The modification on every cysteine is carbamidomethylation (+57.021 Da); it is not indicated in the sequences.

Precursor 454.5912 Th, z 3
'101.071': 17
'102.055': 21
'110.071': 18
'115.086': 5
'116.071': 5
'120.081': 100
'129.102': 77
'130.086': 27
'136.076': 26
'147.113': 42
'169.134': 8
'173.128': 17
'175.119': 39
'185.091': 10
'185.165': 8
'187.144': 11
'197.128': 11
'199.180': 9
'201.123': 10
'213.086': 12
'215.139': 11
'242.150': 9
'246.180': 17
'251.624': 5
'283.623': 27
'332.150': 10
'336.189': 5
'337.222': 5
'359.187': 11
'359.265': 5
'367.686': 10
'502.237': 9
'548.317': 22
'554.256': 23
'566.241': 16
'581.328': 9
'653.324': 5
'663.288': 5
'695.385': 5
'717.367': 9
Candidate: FM[Oxidation]RDPVQILVK
P(correct): 0.99
Mods: oxidation on M2
Formula: C62H104N16O16S
Precursor mass error: -1.4 ppm
Cleavages seen: 5 of 10
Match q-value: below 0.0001
Precursor neutral mass: 1360.752 Da
Order not shown by the fragments: F1-D4, V6-I8
Interpreted peaks: 120.081 (imm(F)), 129.102 (y1-H2O), 147.113 (y1), 130.086 (y1-NH3), 283.623 (b4(2+)), 246.180 (y2), 101.071 (imm(Q)), 566.241 (b4), 332.150 (b5(2+)), 502.237 (b4-CH4SO), 663.288 (b5), 359.265 (y3)

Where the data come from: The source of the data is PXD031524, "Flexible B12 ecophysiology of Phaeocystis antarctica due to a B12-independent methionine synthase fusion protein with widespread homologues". The sample derives from Phaeocystis antarctica. Protein cleavage by trypsin. Source instrument: Q Exactive.